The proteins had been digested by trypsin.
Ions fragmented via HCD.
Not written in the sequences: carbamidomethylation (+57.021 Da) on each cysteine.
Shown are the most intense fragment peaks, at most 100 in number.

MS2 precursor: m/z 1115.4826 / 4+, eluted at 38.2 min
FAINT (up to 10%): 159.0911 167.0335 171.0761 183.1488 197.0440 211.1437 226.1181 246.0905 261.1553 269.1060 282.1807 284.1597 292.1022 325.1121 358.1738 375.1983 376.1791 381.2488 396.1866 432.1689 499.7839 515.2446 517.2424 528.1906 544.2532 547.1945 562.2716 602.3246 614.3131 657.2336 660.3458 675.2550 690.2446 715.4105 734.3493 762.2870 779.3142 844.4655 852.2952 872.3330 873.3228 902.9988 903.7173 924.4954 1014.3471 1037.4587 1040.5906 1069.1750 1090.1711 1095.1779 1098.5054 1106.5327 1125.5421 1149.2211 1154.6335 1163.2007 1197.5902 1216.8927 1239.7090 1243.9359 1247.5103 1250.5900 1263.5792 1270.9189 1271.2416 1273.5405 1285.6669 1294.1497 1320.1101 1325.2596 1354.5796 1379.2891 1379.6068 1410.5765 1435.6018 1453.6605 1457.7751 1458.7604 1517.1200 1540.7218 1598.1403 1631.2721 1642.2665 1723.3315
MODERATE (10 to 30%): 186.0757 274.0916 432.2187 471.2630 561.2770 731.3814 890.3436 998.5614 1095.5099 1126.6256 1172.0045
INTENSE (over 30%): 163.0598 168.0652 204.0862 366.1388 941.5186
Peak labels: 261.1553 -> y(3) +GGK; 375.1983 -> y(4) +N; 561.2770 -> y(5) +W; 660.3458 -> y(6) +V; 731.3814 -> y(7) +A; 844.4655 -> y(8) +I; 941.5186 -> y(9) +P; 471.2630 -> y(9)²⁺; 1040.5906 -> y(10) +V; 1154.6335 -> y(11) +N; 1285.6669 -> y(12) +M; 269.1060 -> b(2) +MH; 432.1689 -> b(3) +Y; 547.1945 -> b(4) +D; 675.2550 -> b(5) +Q; 762.2870 -> b(6) +S; 890.3436 -> b(7) +Q; 1247.5103 -> b(10) +PPY; 1410.5765 -> b(11) +Y; 358.1738 -> y(4)-NH3; 544.2532 -> y(5)-NH3; 924.4954 -> y(9)-NH3; 872.3330 -> b(7)-H2O; 873.3228 -> b(7)-NH3; 168.0652 -> HexNAc-2H2O oxonium; 186.0757 -> HexNAc-H2O oxonium; 204.0862 -> HexNAc oxonium; 366.1388 -> HexHexNAc oxonium; 528.1906 -> Hex2HexNAc oxonium; 1095.1779 -> Y1³⁺; 1216.8927 -> Y3³⁺; 1540.7218 -> Y0²⁺; 1642.2665 -> Y1²⁺; 183.1488 -> internal PI-CO; 211.1437 -> internal PI; 226.1181 -> internal QP; 246.0905 -> internal MN; 282.1807 -> internal PIA; 381.2488 -> internal VPIA; 734.3493 -> internal PPYYNV; 159.0911 -> immonium W; 1095.5099 -> Y1³⁺ isotope
Ranking:
1. MHYDQSQPPYYNVTAMNVPIAVWNGGK plus an N-glycan near 1378 Da; its composition is open	90%
Observed mass: 4457.901 Da